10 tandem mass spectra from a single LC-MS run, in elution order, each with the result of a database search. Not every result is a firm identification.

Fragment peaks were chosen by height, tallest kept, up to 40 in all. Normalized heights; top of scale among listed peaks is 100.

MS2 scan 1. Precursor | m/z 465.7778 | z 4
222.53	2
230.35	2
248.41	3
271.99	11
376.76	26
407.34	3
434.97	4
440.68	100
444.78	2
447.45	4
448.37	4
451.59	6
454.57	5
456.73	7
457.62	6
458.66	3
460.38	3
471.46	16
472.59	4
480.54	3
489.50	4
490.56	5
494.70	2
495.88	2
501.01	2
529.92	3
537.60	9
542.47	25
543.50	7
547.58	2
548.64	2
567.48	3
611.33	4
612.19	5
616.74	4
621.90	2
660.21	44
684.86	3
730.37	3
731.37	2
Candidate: K[+229.1629]IAPYVAHNFNK[+229.1629] (fairly confident)
Chemical formula: C82[13C]8H140N20[15N]2O20; Calculated mass: 1859.0823 Da; Explained intensity: 65%; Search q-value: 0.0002
Peak assignments:
  490.56 y2
  480.54 y6 2+
  529.92 y7 2+
  660.21 y9 2+
  440.68 y9 3+
  471.46 b2
  542.47 b3
  271.99 b3 2+
  451.59 b6 2+
  472.59 b2 13C
  543.50 b3 13C

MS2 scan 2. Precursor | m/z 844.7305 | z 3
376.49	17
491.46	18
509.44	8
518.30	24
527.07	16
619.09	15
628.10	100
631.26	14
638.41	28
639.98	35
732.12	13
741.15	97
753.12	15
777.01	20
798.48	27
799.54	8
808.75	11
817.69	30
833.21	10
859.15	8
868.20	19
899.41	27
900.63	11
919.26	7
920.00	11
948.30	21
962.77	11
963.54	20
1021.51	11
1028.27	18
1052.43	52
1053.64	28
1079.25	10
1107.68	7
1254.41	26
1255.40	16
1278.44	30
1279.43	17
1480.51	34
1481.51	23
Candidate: GFNC[+57.0215]ESK[+229.1629]PEPEETC[+57.0215]FDK[+229.1629] (confident)
Chemical formula: C103[13C]8H168N24[15N]2O37S2; Calculated mass: 2531.1714 Da; Explained intensity: 81%; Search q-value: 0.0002; From protein: Fibronectin (Fn1, P11276)
Peak assignments:
  491.46 y2
  638.41 y3
  798.48 y4
  899.41 y5
  1028.27 y6
  1254.41 y8
  628.10 y8 2+
  1480.51 y10
  741.15 y10 2+
  919.26 y11 2+
  962.77 y12 2+
  1107.68 y14 2+
  777.01 y15 3+
  1052.43 b7
  527.07 b7 2+
  1278.44 b9
  639.98 b9 2+
  753.12 b11 2+
  817.69 b12 2+
  868.20 b13 2+
  948.30 b14 2+
  1021.51 b15 2+
  1079.25 b16 2+
  631.26 b9-NH3 2+ or b9-H2O 2+
  799.54 y4 13C
  1255.40 y8 13C
  1279.43 b9 13C
  1481.51 y10 13C

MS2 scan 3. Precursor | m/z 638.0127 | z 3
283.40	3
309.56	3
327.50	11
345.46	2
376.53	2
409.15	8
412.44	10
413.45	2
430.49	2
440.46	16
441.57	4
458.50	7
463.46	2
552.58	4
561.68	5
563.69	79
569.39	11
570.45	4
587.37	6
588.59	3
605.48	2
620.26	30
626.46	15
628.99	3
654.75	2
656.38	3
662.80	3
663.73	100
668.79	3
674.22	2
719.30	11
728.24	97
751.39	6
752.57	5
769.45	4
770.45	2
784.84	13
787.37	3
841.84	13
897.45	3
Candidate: ETNLESLPLVDTHSK[+229.1629] (confident)
Chemical formula: C80[13C]4H139N20[15N]O29; Calculated mass: 1911.0152 Da; Explained intensity: 76%; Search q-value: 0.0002; From protein: Vimentin (Vim, P20152)
Peak assignments:
  409.15 y5 2+
  563.69 y8 2+
  620.26 y9 2+
  663.73 y10 2+
  728.24 y11 2+
  784.84 y12 2+
  841.84 y13 2+
  587.37 b5
  674.22 b6
  787.37 b7
  897.45 y6-H2O
  569.39 b5-H2O
  656.38 b6-H2O
  719.30 y11-H2O 2+ or y11-NH3 2+
  570.45 b5-H2O 13C

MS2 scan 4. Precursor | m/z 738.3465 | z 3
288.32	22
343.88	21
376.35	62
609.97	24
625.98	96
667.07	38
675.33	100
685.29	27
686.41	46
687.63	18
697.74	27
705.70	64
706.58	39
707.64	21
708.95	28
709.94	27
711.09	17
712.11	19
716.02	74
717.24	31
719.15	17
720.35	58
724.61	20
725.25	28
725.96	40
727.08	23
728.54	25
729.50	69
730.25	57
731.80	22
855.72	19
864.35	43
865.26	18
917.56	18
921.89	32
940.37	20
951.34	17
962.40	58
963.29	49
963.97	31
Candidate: FQMTQEVVC[+57.0215]DEC[+57.0215]PNVK[+229.1629] (leaning)
Peak assignments:
  376.35 y1
  686.41 y4
  343.88 y4 2+
  625.98 y8 2+
  675.33 y9 2+
  725.25 y10 2+
  864.35 b7
  865.26 b7 13C

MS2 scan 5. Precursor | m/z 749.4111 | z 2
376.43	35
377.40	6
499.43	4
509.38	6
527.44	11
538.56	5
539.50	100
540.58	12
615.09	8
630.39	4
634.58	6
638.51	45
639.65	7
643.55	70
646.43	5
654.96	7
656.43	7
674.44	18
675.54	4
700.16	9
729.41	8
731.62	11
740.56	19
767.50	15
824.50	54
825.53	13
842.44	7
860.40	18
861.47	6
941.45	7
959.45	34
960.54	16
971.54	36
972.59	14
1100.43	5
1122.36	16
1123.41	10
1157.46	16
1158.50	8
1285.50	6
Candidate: VIGAGEFGEVYK[+229.1629] (confident)
Chemical formula: C67[13C]4H109N14[15N]O20; Calculated mass: 1496.8078 Da; Explained intensity: 96%; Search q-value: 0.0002
Peak assignments:
  376.43 y1
  539.50 y2
  638.51 y3
  767.50 y4
  824.50 y5
  971.54 y6
  1100.43 y7
  1157.46 y8
  615.09 y9 2+
  643.55 y10 2+
  700.16 y11 2+
  527.44 b6
  674.44 b7
  731.62 b8
  860.40 b9
  959.45 b10
  1122.36 b11
  634.58 y10-H2O 2+
  509.38 b6-H2O
  656.43 b7-H2O
  842.44 b9-H2O
  941.45 b10-H2O
  499.43 a6
  646.43 a7
  740.56 precursor-H2O 2+
  377.40 y1 13C
  540.58 y2 13C
  639.65 y3 13C
  675.54 b7 13C
  825.53 y5 13C
  861.47 b9 13C
  960.54 b10 13C
  972.59 y6 13C
  1123.41 b11 13C
  1158.50 y8 13C

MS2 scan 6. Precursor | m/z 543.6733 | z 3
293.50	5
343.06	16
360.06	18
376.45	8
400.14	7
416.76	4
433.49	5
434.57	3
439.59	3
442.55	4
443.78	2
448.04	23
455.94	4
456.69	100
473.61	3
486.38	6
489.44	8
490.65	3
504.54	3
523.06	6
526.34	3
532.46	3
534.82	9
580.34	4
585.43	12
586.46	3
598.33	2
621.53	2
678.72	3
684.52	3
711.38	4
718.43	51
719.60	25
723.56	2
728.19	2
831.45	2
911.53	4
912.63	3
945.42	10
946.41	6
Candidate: K[+229.1629]QVVNIPSFIVR (fairly confident)
Chemical formula: C73[13C]4H130N19[15N]O18; Calculated mass: 1627.9977 Da; Explained intensity: 70%; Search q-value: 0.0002; From protein: Small ribosomal subunit protein uS4 (Rps9, Q6ZWN5)
Peak assignments:
  621.53 y5
  718.43 y6
  360.06 y6 2+
  831.45 y7
  945.42 y8
  523.06 y9 2+
  486.38 b2
  585.43 b3
  684.52 b4
  343.06 b4 2+
  911.53 b6
  456.69 b6 2+
  728.19 b11 2+
  586.46 b3 13C
  719.60 y6 13C
  912.63 b6 13C
  946.41 y8 13C

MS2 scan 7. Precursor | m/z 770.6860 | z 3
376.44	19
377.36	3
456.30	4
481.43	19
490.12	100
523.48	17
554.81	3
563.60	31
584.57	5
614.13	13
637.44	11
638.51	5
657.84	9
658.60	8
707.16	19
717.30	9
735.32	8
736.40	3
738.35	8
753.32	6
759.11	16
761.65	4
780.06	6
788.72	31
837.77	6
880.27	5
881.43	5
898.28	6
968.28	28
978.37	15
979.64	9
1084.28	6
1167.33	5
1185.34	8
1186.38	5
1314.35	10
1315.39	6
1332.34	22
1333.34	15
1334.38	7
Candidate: DGTGGM[+15.9949]SIYGETFPDENFK[+229.1629] (confident)
Chemical formula: C98[13C]4H149N22[15N]O36S; Calculated mass: 2309.0361 Da; Explained intensity: 74%; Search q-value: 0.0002; From protein: Peptidyl-prolyl cis-trans isomerase C (Ppic, P30412)
Peak assignments:
  376.44 y1
  523.48 y2
  637.44 y3
  978.37 y6
  490.12 y6 2+
  563.60 y7 2+
  614.13 y8 2+
  707.16 y10 2+
  788.72 y11 2+
  735.32 b8
  898.28 b9
  1084.28 b11
  1185.34 b12
  1332.34 b13
  968.28 b18 2+
  717.30 b8-H2O
  657.84 b13-H2O 2+
  377.36 y1 13C
  638.51 y3 13C
  736.40 b8 13C
  1186.38 b12 13C
  1333.34 b13 13C

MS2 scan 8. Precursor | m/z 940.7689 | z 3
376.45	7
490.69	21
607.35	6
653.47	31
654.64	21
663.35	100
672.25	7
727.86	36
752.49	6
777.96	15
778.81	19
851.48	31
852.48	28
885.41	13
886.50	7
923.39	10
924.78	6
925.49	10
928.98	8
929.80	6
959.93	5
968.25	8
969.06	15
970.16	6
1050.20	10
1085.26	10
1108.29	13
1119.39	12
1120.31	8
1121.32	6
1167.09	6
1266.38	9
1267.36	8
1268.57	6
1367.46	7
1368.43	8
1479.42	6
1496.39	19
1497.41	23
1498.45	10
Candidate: YETNVDYSFFTEPVSC[+57.0215]EVYNK[+229.1629] (confident)
Chemical formula: C125[13C]4H183N26[15N]O42S; Calculated mass: 2819.2839 Da; Explained intensity: 41%; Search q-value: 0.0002; From protein: Kin of IRRE-like protein 1 (Kirrel1, Q80W68)
Peak assignments:
  376.45 y1
  653.47 y3
  752.49 y4
  727.86 y10 2+
  777.96 y11 2+
  851.48 y12 2+
  924.78 y13 2+
  968.25 y14 2+
  1050.20 y15 2+
  607.35 b5
  885.41 b7
  1119.39 b9
  1266.38 b10
  1367.46 b11
  1496.39 b12
  886.50 b7 13C
  1120.31 b9 13C
  1267.36 b10 13C

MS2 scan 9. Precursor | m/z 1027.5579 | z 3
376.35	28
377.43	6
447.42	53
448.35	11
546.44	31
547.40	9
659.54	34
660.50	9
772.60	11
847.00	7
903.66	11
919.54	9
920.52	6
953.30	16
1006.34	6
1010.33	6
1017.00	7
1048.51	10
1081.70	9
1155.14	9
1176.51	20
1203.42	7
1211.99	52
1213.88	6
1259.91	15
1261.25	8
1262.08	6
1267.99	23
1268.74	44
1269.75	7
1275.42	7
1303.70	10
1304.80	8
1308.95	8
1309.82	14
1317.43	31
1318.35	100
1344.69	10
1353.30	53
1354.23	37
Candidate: LQVEHPVTEC[+57.0215]ITGLDLVQEM[+15.9949]ILVAK[+229.1629] (fairly confident)
Chemical formula: C133[13C]4H231N32[15N]O42S2; Calculated mass: 3079.6500 Da; Explained intensity: 63%; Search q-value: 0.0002; From protein: Propionyl-CoA carboxylase alpha chain, mitochondrial (Pcca, Q91ZA3)
Peak assignments:
  376.35 y1
  447.42 y2
  546.44 y3
  659.54 y4
  772.60 y5
  919.54 y6
  1048.51 y7
  847.00 b15 2+
  903.66 b16 2+
  953.30 b17 2+
  1017.00 b18 2+
  1081.70 b19 2+
  1155.14 b20 2+
  1211.99 b21 2+
  1267.99 b22 2+
  1317.43 b23 2+
  1353.30 b24 2+
  1176.51 b10-NH3
  1308.95 b23-H2O 2+
  1344.69 b24-NH3 2+ or b24-H2O 2+
  377.43 y1 13C
  448.35 y2 13C
  547.40 y3 13C
  660.50 y4 13C
  920.52 y6 13C

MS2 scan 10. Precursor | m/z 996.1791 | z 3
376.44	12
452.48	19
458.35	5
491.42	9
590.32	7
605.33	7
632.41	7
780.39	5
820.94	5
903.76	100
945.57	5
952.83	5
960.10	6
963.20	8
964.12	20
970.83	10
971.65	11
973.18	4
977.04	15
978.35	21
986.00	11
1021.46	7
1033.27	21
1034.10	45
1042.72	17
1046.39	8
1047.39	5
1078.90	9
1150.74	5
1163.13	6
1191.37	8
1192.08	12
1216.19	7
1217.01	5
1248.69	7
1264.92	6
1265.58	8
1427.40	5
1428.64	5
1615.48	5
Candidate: SIWAFGPDATGPNILVDDTLPSEVDK[+229.1629] (fairly confident)
Chemical formula: C132[13C]4H209N30[15N]O44; Calculated mass: 2985.5174 Da; Explained intensity: 57%; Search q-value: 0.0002; From protein: 116 kDa U5 small nuclear ribonucleoprotein component (Eftud2, O08810)
Peak assignments:
  376.44 y1
  491.42 y2
  590.32 y3
  903.76 y6
  452.48 y6 2+
  780.39 y12 2+
  970.83 y16 2+
  1021.46 y17 2+
  1163.13 y20 2+
  1192.08 y21 2+
  1265.58 y22 2+
  458.35 b4
  605.33 b5
  945.57 b9
  1046.39 b10
  986.00 b19 2+
  1042.72 b20 2+
  1248.69 b24 2+
  977.04 b19-H2O 2+
  1047.39 b10 13C

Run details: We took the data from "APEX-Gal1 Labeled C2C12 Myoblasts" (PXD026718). Sampled organism(s): Mus musculus. Lysate methanol-precipitated, dissolved in urea, reduced with TCEP, alkylated with iodoacetamide, biotinylated proteins enriched on streptavidin beads, trypsin digested, TMT labeled and pooled; EASY PepMap RSLC C18 nanoLC on Orbitrap Fusion Tribrid. Conditions of this sample: strain: C2C12; material: myoblast cells; treatment: APEX-galectin-1 proximity labeling; extract: streptavidin enrichment of biotinylated proteins. The protease used was trypsin. Fragmentation: CID; instrument: Orbitrap Fusion. Low-resolution MS/MS; allow 0.5 m/z on fragment masses.